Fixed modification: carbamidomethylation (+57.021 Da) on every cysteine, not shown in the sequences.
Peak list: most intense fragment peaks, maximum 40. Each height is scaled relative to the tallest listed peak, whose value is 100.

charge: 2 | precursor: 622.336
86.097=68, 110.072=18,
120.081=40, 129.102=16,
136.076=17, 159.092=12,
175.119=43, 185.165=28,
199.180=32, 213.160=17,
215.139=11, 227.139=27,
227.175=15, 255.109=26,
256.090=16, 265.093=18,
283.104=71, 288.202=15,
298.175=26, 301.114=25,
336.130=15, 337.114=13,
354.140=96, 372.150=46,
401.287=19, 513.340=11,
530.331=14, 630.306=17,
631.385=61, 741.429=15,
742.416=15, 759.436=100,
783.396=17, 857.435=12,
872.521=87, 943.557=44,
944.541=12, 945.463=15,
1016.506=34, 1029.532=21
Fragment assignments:
y(1) +R	175.12
y(2) +I	288.20
y(3) +L	401.29
y(4) +E	530.33
y(6) +QT	759.44
y(7) +L	872.52
y(8) +A	943.56
b(3) +[Formyl]-NGT	301.11
b(4) +A	372.15
y(6)-H2O	741.43
y(6)-NH3	742.42
b(3)-H2O	283.10
b(4)-H2O	354.14
LI-CO internal	199.18
LI internal	227.18
imm. L/I	86.10
Call: [Formyl]-NGTALQTELIR
Est. probability: 0.85
Other possibilities: none of these 0.15
Molecular formula: C52H90N16O19
Calculated mass: 1242.6568 Da
Matched intensity: 59%
Bonds covered: 7 of 10
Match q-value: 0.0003

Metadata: Origin (species): Arabidopsis thaliana. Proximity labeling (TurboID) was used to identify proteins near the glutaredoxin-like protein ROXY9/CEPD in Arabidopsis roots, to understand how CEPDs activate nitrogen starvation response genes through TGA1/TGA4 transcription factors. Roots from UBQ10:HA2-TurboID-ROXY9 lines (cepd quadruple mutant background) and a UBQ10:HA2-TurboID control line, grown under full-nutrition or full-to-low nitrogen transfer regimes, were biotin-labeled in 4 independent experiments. For digestion, trypsin was used. Source instrument: Q Exactive HF. Where isotope peaks gave a fragment's charge, it was converted to its singly charged m/z.